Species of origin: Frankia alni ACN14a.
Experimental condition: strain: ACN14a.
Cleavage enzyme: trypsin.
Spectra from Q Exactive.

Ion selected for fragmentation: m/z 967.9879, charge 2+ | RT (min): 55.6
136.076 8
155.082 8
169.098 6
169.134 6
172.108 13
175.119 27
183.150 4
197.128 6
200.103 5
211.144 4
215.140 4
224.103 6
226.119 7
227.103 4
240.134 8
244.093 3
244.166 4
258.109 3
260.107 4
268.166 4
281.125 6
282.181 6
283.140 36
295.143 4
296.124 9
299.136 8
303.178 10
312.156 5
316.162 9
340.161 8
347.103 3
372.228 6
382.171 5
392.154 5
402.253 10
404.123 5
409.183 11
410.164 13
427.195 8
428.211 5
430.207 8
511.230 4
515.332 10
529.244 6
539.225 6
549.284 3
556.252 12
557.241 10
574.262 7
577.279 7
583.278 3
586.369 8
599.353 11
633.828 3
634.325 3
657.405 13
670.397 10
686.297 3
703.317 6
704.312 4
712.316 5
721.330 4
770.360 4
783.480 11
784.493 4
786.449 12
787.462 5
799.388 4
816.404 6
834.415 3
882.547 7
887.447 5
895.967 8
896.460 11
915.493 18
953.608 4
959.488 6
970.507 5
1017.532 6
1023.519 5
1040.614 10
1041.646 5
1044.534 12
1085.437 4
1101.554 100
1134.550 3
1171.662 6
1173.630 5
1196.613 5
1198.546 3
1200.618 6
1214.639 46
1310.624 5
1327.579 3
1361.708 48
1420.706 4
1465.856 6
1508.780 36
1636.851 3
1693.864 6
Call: SGPGQFFLGEEEAALVQR (prob. 99%)
Modifications: none
Calculated mass: 1933.9534 Da
Mass error: +4.1 ppm
Share of listed intensity explained: 60%
Cleavages seen: 15 of 17
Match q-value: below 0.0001
From protein: L-alanine:N-amidino-3-keto-scyllo-inosamine aminotransferase (FRAAL4640, Q0RGV4)
Position in protein: 2-19
Species: Frankia alni
Neutral mass: 1933.961 Da
Peak assignments: 155.082 is int GP, 175.119 is y1, 224.103 is b3-H2O, 281.125 is b4-H2O, 283.140 is int PGQ, 295.143 is int FF, 299.136 is b4, 303.178 is y2, 340.161 is int GPGQ, 409.183 is b5-H2O, 410.164 is b5-NH3, 427.195 is b5, 430.207 is int PGQF, 515.332 is y4, 556.252 is b6-H2O, 557.241 is b6-NH3, 574.262 is b6, 577.279 is int PGQFF, 586.369 is y5, 657.405 is y6, 703.317 is b7-H2O, 704.312 is b7-NH3, 721.330 is b7, 786.449 is y7, 816.404 is b8-H2O, 834.415 is b8, 887.447 is y16-NH3++, 895.967 is y16++, 915.493 is y8, 1044.534 is y9, 1101.554 is y10, 1214.639 is y11, 1361.708 is y12, 1508.780 is y13, 1636.851 is y14, 1693.864 is y15